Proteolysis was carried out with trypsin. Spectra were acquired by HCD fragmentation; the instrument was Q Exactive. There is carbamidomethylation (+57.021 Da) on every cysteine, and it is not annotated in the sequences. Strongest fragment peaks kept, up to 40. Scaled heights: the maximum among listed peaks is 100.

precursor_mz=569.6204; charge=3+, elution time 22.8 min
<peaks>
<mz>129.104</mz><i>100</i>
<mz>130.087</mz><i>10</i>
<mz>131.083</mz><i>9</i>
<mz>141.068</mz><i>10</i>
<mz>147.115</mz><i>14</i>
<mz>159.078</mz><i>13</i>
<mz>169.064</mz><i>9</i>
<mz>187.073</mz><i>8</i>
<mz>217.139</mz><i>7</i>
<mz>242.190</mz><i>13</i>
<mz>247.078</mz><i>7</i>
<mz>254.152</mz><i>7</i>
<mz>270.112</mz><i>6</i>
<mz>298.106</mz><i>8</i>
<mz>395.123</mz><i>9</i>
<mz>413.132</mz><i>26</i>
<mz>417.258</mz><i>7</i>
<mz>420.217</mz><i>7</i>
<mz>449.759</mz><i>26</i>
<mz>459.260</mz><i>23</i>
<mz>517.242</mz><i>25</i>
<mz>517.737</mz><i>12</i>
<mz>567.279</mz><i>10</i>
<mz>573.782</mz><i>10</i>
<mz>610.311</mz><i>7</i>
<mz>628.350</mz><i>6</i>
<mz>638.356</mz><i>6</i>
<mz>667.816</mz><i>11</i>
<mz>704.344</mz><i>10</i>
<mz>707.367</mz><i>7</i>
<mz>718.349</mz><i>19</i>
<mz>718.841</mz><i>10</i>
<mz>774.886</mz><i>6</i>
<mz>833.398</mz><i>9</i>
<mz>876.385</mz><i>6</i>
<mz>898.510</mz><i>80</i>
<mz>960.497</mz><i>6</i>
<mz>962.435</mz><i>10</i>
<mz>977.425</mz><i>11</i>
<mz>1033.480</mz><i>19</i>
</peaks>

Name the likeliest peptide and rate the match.
GTLTDCVVMRDPNTK
Certainty: 99%

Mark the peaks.
147.115 is y1, 459.260 is y4, 960.497 is y8, 610.311 is y10(2+), 667.816 is y11(2+), 718.349 is y12(2+), 774.886 is y13(2+), 159.078 is b2, 567.279 is b10(2+), 129.104 is y1-H2O, 130.087 is y1-NH3, 141.068 is b2-H2O, 254.152 is b3-H2O, 131.083 is a2

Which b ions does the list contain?
b2 and b10.